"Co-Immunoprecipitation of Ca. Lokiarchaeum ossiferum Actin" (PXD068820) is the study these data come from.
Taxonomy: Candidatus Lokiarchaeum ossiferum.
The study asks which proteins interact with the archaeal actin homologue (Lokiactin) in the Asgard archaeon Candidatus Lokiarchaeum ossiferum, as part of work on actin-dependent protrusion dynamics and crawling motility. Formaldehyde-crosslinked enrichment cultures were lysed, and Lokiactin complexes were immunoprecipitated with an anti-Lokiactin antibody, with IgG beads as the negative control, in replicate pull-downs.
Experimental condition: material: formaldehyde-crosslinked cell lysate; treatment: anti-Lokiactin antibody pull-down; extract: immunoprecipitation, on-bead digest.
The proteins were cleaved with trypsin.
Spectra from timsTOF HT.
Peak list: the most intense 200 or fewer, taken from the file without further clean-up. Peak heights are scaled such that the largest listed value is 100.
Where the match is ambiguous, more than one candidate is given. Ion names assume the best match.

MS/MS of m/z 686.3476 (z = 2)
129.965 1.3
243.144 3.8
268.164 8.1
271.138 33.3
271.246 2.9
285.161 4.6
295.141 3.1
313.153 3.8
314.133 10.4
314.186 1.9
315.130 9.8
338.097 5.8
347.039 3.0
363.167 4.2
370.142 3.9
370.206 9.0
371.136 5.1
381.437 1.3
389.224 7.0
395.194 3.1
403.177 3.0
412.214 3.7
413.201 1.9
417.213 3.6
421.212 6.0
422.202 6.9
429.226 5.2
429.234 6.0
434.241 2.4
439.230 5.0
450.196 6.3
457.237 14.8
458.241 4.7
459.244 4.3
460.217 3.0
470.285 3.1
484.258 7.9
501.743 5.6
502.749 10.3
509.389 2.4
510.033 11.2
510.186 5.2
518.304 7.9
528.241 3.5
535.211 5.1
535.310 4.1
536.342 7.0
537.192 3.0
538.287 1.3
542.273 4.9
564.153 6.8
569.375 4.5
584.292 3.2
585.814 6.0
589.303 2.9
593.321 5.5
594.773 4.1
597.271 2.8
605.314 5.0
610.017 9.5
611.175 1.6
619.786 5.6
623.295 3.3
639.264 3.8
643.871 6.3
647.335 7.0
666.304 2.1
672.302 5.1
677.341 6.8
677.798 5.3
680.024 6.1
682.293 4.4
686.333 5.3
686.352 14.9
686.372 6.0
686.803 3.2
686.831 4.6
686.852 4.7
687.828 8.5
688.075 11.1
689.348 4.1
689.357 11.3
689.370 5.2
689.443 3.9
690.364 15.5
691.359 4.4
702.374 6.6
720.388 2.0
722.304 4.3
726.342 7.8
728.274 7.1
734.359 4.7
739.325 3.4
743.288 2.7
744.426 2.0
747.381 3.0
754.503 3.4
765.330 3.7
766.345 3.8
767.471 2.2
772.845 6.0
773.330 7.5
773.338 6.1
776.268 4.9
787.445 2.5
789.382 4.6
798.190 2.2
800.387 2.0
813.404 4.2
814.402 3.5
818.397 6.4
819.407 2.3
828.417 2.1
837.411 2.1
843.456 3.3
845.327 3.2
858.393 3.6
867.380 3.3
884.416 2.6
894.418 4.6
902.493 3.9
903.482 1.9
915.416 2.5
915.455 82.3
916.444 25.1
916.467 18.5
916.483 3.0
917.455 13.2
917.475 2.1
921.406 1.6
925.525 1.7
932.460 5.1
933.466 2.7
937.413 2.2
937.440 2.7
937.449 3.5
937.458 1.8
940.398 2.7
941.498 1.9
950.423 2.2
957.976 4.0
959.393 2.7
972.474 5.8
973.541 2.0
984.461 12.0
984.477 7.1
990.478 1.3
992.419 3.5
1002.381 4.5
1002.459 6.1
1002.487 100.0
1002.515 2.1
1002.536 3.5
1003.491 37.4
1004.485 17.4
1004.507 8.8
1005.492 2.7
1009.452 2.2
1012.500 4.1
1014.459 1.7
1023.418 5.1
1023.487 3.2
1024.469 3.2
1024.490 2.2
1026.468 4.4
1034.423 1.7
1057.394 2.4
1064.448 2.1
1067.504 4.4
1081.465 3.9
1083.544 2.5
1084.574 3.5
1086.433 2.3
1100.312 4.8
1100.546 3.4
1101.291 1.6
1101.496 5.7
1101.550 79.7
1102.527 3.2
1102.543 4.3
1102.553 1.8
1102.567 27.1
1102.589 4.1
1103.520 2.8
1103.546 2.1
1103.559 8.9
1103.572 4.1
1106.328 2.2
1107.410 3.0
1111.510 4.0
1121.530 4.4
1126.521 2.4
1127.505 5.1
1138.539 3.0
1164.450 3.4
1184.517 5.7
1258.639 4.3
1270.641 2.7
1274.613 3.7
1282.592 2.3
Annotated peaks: 243.14 a3, 271.14 b3, 314.13 internal SPE, 370.21 b4, 413.20 internal VSPE, 439.23 b5-H2O, 457.24 b5, 458.24 b5 M+1, 501.74 y10++, 528.24 internal PEPGF, 542.27 y11-H2O++, 666.30 b7-NH3, 677.34 parent-H2O++, 689.36 y7, 800.39 y8-H2O, 818.40 y8, 819.41 y8 M+1, 837.41 b9, 915.46 y9, 984.48 b10, 1002.49 y10, 1003.49 y10 M+1, 1023.49 b11-H2O, 1024.47 b11-NH3, 1024.49 b11-H2O M+1, 1083.54 y11-H2O, 1101.55 y11, 1102.55 y11 M+1
Potential peptides:
1) NGVVSPEPGFGSPK: 90%
Modifications: none
Calculated mass: 1370.6830 Da
Mass error: -1.7 ppm
Bonds covered: 7 of 13
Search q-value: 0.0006
Protein's organism: Candidatus Lokiarchaeum
Measured neutral mass: 1370.681 Da
Residues the ladder does not order: N1-V3, P8-G9, G11-K14